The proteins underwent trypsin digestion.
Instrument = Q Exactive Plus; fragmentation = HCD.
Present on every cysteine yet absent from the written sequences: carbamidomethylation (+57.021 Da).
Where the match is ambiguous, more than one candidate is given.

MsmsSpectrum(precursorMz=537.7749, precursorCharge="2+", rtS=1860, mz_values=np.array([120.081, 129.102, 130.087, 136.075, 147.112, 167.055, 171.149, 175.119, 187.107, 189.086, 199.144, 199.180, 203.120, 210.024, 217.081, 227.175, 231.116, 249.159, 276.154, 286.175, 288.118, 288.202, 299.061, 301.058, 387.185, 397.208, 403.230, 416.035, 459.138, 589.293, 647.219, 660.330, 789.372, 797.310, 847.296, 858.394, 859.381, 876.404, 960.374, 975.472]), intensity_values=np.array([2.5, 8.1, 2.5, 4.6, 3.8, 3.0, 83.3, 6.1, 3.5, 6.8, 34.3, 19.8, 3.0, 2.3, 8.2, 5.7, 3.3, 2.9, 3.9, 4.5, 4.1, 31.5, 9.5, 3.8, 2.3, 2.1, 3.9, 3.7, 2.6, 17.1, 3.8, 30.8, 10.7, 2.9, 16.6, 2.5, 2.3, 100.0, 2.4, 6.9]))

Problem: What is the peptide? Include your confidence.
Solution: {"VVSEAGEDLR": "99%"}

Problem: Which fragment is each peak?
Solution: y8 876.40; a2 171.15; b2 199.14; y2 288.20; y6 660.33; y5 589.29; y7 789.37; int SE 217.08; y9 975.47; int SE-CO 189.09; y1 175.12; b3 286.18; int SEA 288.12; y3 403.23; int VS 187.11; y8-H2O 858.39; int VSEA 387.19; y8-NH3 859.38; b4-H2O 397.21